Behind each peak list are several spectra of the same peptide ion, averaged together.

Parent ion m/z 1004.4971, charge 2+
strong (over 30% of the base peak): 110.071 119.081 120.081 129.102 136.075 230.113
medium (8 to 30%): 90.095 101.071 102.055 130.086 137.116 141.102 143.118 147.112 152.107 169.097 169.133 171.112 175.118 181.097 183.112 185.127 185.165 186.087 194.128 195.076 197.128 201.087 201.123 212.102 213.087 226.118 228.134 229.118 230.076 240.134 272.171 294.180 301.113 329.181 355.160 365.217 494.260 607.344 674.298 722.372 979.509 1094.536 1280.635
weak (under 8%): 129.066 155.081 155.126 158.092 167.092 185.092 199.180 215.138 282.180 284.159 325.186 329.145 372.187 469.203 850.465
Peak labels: 147.112 is y(1), 294.180 is y(2), 365.217 is y(3), 494.260 is y(4), 607.344 is y(5), 722.372 is y(6), 850.465 is y(7), 979.509 is y(8), 1094.536 is y(9), 1280.635 is y(11), 230.113 is b(2), 329.181 is b(3), 129.102 is y(1)-H2O, 130.086 is y(1)-NH3, 212.102 is b(2)-H2O, 213.087 is b(2)-NH3, 301.113 is NN(+0.98)A internal, 329.145 is VNN(+0.98) internal, 101.071 is Imm-Q, 102.055 is Imm-E, 120.081 is Imm-F
Ranking:
* TQVNN(+0.98)AVSVDEKDIEAFK, low
* TQVN(+0.98)NAVSVDEKDIEAFK, low
Source protein: PTS system mannose-specific EIIAB component (manX, P69797); Position in protein: 275-292; Taxon: Escherichia coli

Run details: The sample analysed here came from Escherichia coli. Fragmented by HCD.